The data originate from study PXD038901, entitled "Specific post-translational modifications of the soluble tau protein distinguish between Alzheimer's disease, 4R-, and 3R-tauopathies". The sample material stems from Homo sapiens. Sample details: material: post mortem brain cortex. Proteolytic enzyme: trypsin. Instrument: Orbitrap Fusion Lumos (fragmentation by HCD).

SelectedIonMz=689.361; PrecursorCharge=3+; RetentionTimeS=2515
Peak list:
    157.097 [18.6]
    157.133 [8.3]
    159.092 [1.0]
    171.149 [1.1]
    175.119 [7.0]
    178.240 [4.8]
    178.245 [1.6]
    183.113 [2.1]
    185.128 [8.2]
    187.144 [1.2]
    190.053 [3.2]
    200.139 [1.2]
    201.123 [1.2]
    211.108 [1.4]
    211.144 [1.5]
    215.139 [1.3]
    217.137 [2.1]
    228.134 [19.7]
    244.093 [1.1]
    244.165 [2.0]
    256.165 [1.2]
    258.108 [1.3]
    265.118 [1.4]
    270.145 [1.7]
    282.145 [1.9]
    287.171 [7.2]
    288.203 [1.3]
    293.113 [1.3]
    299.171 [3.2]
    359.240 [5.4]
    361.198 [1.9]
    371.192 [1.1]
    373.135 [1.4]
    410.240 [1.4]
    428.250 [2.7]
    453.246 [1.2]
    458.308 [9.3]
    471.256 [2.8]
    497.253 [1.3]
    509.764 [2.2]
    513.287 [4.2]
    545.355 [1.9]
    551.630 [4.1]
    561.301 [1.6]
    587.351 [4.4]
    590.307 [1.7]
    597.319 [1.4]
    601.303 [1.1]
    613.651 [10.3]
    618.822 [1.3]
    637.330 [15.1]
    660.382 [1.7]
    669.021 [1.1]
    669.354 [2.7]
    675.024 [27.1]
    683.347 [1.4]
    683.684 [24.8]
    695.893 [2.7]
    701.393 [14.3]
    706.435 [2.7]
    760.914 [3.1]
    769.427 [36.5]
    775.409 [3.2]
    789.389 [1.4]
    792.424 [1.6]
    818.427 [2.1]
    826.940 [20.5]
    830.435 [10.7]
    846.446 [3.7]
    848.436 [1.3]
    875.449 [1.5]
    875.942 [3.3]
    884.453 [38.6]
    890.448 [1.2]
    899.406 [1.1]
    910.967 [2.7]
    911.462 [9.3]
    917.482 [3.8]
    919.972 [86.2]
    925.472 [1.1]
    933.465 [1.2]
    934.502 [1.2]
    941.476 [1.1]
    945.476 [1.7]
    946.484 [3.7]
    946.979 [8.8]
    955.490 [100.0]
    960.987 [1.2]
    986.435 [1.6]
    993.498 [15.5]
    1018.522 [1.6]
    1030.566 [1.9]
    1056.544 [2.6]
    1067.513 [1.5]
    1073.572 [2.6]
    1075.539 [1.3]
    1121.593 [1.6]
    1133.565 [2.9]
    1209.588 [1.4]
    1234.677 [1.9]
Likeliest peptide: (carb)-LAADDFRLKYENEVALR
Estimated probability: 80%
Runners-up: anything else, probability 20%
Explained peaks: 955.490 -> y16^2, 919.972 -> y15^2, 884.453 -> y14^2, 769.427 -> y12^2, 683.684 -> precursor-NH3^3, 826.940 -> y13^2, 228.134 -> b2, 157.097 -> b1, 993.498 -> y8, 637.330 -> y16^3, 701.393 -> y6, 830.435 -> y7, 613.651 -> y15^3, 458.308 -> y4, 911.462 -> y15-NH3^2, 946.979 -> y16-NH3^2, 157.133 -> internal-AL-CO, 185.128 -> internal-AL, 175.119 -> y1, 359.240 -> y3, 587.351 -> y5, 917.482 -> a8, 946.484 -> b16^2, 875.942 -> y14-NH3^2, 299.171 -> b3, 760.914 -> y12-NH3^2, 695.893 -> y11^2, 910.967 -> y15-H2O^2, 1073.572 -> b9, 1056.544 -> b9-NH3, 818.427 -> y13-NH3^2, 545.355 -> internal-FRLK, 1234.677 -> y10, 945.476 -> b8, 561.301 -> y9^2, 1121.593 -> y9, 875.449 -> y14-H2O^2, 265.118 -> internal-YE-CO, 373.135 -> internal-ENE, 683.347 -> b11^2, 288.203 -> y2, 258.108 -> internal-AAD, 497.253 -> y8^2, 618.822 -> b10^2, 293.113 -> internal-YE, 200.139 -> a2, 244.093 -> internal-EN